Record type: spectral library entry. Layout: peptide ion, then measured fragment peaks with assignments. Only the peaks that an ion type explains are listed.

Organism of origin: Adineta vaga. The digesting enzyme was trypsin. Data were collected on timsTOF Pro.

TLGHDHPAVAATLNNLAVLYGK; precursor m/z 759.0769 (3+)
367.198 33 y(3)
415.205 37 b(8)++
464.738 46 b(9)++
480.282 47 y(4)
500.257 67 b(10)++
535.776 82 b(11)++
577.295 100 b(12)-H2O++
579.352 41 y(5)
586.298 57 b(12)++
586.800 63 b(12)++ isotope
633.838 16 b(13)-H2O++
642.839 15 b(13)++
650.392 73 y(6)
661.306 64 b(6)
690.864 11 b(14)-H2O++
699.867 26 b(14)++
747.877 12 b(15)-H2O++
748.374 16 b(15)-NH3++
753.078 20 precursor-H2O+++
753.411 69 precursor-NH3+++
756.883 52 b(15)++
763.471 31 y(7)
813.427 17 b(16)++
848.940 26 b(17)++
877.511 42 y(8)
898.477 20 b(18)++
898.977 37 b(18)++ isotope
991.561 75 y(9)
1002.525 12 y(19)++
1031.054 15 y(20)++
1052.531 17 b(11)-H2O
1070.534 31 b(11)
1104.645 24 y(10)
1171.586 14 b(12)
1205.690 17 y(11)
Confidence: confident

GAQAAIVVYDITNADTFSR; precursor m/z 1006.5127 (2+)
257.123 10 b(3)
271.140 16 internal AQA
311.136 9 b(4)-NH3
328.162 16 b(4)
384.225 22 internal QAAI
399.199 71 b(5)
510.268 21 y(4)
512.282 100 b(6)
583.354 15 a(7)
594.320 10 b(7)-NH3
611.353 73 b(7)
625.295 12 y(5)
678.320 7 y(6)-H2O
696.335 15 y(6)
710.420 66 b(8)
810.370 27 y(7)
873.487 35 b(9)
911.426 51 y(8)
988.504 8 b(10)
1024.493 16 y(9)
1139.533 53 y(10)
1302.607 30 y(11)
1401.665 32 y(12)
1500.735 6 y(13)
1501.739 10 y(13) isotope
Confidence: confident

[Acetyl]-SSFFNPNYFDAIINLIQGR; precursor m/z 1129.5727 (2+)
232.140 13 y(2)
336.157 15 a(3)
346.141 33 b(3)-H2O
360.199 54 y(3)
364.150 85 b(3)
375.167 12 internal PNY
409.188 7 internal FFN
473.284 57 y(4)
483.228 10 a(4)
496.221 15 internal SFFN
511.219 76 b(4)
522.235 10 internal PNYF
586.369 39 y(5)
597.265 7 a(5)
607.251 7 b(5)-H2O
608.241 19 b(5)-NH3
625.261 39 b(5)
637.263 21 internal PNYFD
700.412 88 y(6)
708.300 13 internal PNYFDA
722.316 15 b(6)
808.929 11 y(14)-NH3++
813.495 100 y(7)
817.440 68 y(14)++
817.942 78 y(14)++ isotope
819.332 12 b(7)-NH3
836.360 14 b(7)
874.462 29 y(15)++
926.577 30 y(8)
939.484 5 y(16)-NH3++
947.997 10 y(16)++
948.501 13 y(16)++ isotope
971.431 6 a(8)
982.399 12 b(8)-NH3
997.612 27 y(9)
999.422 42 b(8)
1065.039 6 y(18)++
1112.643 35 y(10)
1120.561 9 precursor-H2O++
1121.053 27 precursor-NH3++
1146.493 10 b(9)
1147.495 12 b(9) isotope
1259.710 37 y(11)
1332.555 5 b(11)
1422.773 7 y(12)
1633.864 17 y(14)
Confidence: confident

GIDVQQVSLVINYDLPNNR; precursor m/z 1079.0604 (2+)
286.139 9 b(3)
385.214 18 b(4)
500.261 100 y(4)
596.319 9 y(5)-NH3
613.335 29 y(5)
641.321 26 b(6)
712.401 11 a(7)
723.362 10 b(7)-NH3
728.377 28 y(6)
740.397 31 b(7)
827.431 23 b(8)
891.434 28 y(7)
922.499 8 b(9)-H2O
923.496 16 b(9)-NH3
940.514 10 b(9)
1005.480 26 y(8)
1070.065 8 precursor-H2O++
1070.553 19 precursor-NH3++
1118.560 57 y(9)
1217.635 13 y(10)
1417.740 20 y(12)
Confidence: probable